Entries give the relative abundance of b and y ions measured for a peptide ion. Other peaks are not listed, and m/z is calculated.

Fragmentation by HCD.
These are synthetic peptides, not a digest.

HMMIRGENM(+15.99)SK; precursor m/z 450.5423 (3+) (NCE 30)
> {606.780, 100} "y10++"
> {485.223, 57} "b8++"
> {541.260, 53} "y9++"
> {269.107, 51} "b2"
> {147.113, 34} "y1"
> {234.145, 22} "y2"
> {558.741, 22} "b9++"
> {513.231, 14} "b4"
> {602.257, 12} "b10++"
> {400.147, 10} "b3"
> {428.202, 10} "b7++"
> {335.170, 8} "b5++"
> {495.223, 7} "y4"
> {681.287, 7} "y6"
> {969.439, 5} "b8"
> {475.740, 3} "y8++"

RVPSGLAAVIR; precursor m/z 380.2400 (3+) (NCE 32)
> {497.283, 100} "b5"
> {529.346, 65} "y5"
> {458.309, 62} "y4"
> {387.271, 40} "y3"
> {610.367, 37} "b6"
> {175.119, 28} "y1"
> {288.203, 22} "y2"
> {256.177, 9} "b2"
> {681.404, 8} "b7"
> {440.262, 5} "b4"
> {752.441, 3} "b8"
> {194.139, 2} "y3++"
> {642.430, 2} "y6"
> {699.451, 2} "y7"

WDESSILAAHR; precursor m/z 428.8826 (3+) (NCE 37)
> {454.252, 100} "y4"
> {567.336, 60} "y5"
> {175.119, 51} "y1"
> {383.215, 37} "y3"
> {312.178, 17} "y2"
> {680.420, 8} "y6"
> {302.114, 7} "b2"
> {767.452, 7} "y7"
> {854.484, 7} "y8"
> {156.593, 6} "y2++"
> {192.111, 5} "y3++"
> {227.630, 5} "y4++"
> {284.172, 4} "y5++"
> {431.156, 4} "b3"

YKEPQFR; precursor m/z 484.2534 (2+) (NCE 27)
> {547.299, 100} "y4"
> {676.341, 97} "y5"
> {292.166, 31} "b2"
> {421.208, 31} "b3"
> {402.722, 28} "y6++"
> {804.436, 6} "y6"
> {175.119, 3} "y1"
> {274.153, 2} "y4++"
> {322.187, 1} "y2"
> {450.246, 1} "y3"

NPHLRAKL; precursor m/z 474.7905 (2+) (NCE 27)
> {369.243, 100} "y6++"
> {417.769, 14} "y7++"
> {737.478, 8} "y6"
> {600.419, 6} "y5"
> {409.243, 5} "b7++"
> {212.103, 2} "b2"
> {487.335, 2} "y4"
> {349.162, 1} "b3"

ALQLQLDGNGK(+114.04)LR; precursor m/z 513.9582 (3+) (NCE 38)
> {758.427, 100} "y6"
> {873.454, 91} "y7"
> {986.538, 81} "y8"
> {587.362, 61} "y4"
> {185.128, 38} "b2"
> {288.203, 38} "y2"
> {313.187, 35} "b3"
> {175.119, 34} "y1"
> {701.405, 24} "y5"
> {1114.596, 21} "y9"
> {530.341, 16} "y3"
> {426.271, 10} "b4"
> {265.674, 5} "y3++"
> {554.330, 4} "b5"

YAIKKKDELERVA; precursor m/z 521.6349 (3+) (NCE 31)
> {664.898, 100} "y11++"
> {608.356, 71} "y10++"
> {700.417, 65} "y12++"
> {235.108, 35} "b2"
> {544.309, 26} "y9++"
> {474.267, 19} "y4"
> {716.394, 19} "y6"
> {831.421, 19} "y7"
> {424.255, 16} "b7++"
> {587.351, 16} "y5"
> {366.742, 10} "b6++"
> {480.261, 10} "y8++"
> {488.777, 10} "b8++"
> {545.319, 10} "b9++"
> {959.516, 10} "y8"
> {345.224, 6} "y3"
> {1087.611, 6} "y9"
> {189.123, 3} "y2"

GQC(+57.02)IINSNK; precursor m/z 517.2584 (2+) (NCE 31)
> {848.429, 100} "y7"
> {575.315, 92} "y5"
> {186.087, 66} "b2"
> {462.231, 59} "y4"
> {688.399, 49} "y6"
> {346.118, 36} "b3"
> {348.188, 28} "y3"
> {261.156, 13} "y2"
> {424.718, 11} "y7++"
> {147.113, 8} "y1"
> {459.202, 6} "b4"
> {572.286, 1} "b5"

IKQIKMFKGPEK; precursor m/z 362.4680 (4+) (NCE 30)
> {430.230, 100} "y4"
> {147.113, 73} "y1"
> {445.270, 48} "b7++"
> {705.393, 37} "y6"
> {370.245, 31} "b3"
> {558.325, 29} "y5"
> {836.433, 27} "y7"
> {187.108, 26} "y3++"
> {373.208, 24} "y3"
> {603.339, 18} "y10++"
> {418.720, 17} "y7++"
> {242.186, 16} "b2"
> {482.768, 15} "y8++"
> {539.310, 13} "y9++"
> {215.618, 10} "y4++"
> {964.528, 10} "y8"
> {276.155, 7} "y2"
> {434.253, 5} "b11+++"